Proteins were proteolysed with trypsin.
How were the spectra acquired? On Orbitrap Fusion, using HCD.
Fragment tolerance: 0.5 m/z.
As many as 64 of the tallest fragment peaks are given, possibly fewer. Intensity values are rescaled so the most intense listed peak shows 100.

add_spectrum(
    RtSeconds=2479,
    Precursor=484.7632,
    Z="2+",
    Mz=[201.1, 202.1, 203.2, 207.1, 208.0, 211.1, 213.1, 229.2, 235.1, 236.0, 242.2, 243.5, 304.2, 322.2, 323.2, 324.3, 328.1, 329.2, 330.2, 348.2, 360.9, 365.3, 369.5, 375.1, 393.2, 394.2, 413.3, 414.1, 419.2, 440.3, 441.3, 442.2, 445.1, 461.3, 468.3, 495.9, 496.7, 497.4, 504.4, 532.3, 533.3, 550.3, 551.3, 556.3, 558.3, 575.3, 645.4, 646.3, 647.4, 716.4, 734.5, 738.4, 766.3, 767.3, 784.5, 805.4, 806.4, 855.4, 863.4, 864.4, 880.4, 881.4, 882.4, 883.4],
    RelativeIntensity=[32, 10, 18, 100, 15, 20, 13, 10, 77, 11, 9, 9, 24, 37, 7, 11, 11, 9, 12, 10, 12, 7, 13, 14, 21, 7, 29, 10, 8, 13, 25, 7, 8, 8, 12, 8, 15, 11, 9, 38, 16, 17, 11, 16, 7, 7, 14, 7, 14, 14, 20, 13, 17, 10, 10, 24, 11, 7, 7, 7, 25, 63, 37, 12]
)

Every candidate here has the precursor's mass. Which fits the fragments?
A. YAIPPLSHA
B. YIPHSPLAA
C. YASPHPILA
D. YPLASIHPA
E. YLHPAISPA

C fits best.

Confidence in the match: very high
Fragment assignments: 203.2 = y2, 413.3 = y4, 550.3 = y5, 647.4 = y6, 324.3 = y6^2+, 734.5 = y7, 805.4 = y8, 235.1 = b2, 322.2 = b3, 419.2 = b4, 556.3 = b5, 766.3 = b7, 716.4 = y7-18, 304.2 = b3-18, 207.1 = a2, 414.1 = y4 isotope, 767.3 = b7 isotope, 806.4 = y8 isotope